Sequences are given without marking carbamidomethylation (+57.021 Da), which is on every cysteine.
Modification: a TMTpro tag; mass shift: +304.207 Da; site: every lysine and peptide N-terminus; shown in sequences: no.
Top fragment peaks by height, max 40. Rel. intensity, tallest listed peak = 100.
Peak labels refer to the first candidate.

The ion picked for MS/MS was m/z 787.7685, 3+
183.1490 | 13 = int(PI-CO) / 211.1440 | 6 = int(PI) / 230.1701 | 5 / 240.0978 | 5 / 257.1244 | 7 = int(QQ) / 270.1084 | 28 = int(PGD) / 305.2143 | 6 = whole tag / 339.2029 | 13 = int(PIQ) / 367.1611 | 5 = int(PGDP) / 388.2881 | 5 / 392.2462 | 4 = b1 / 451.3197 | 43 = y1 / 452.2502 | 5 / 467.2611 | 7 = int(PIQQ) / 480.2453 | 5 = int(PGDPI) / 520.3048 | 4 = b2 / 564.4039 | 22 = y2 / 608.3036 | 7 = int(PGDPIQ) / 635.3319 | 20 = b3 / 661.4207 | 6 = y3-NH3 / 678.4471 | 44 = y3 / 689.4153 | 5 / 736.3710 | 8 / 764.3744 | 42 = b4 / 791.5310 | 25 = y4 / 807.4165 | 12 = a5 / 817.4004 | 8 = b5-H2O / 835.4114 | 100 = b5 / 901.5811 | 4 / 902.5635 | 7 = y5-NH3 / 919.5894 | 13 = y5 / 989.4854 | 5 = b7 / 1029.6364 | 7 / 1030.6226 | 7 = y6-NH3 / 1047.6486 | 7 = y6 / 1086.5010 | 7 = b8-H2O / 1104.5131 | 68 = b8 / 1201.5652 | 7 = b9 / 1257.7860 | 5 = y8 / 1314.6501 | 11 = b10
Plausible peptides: {"SQDEAPGDPIQQLNLK": "99%"}
Modifications: only the fixed ones
Bond coverage: 14 of 15
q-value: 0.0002
Protein: FERM domain containing kindlin 3 (Fermt3, B2GVB9)
Residues: 386-401
Taxon: Rattus norvegicus
Order not fixed by the main ion series: P6-G7

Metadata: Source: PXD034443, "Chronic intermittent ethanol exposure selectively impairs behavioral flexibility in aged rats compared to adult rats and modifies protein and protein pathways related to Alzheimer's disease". The sample was taken from Rattus norvegicus. The sample: material: hippocampus; time: young adult (8 weeks old at start); tmt mix: ethanol gavage and water gavage rats; fraction: 21. Protease: trypsin. The mass spectrometer used for acquisition was Q Exactive HF.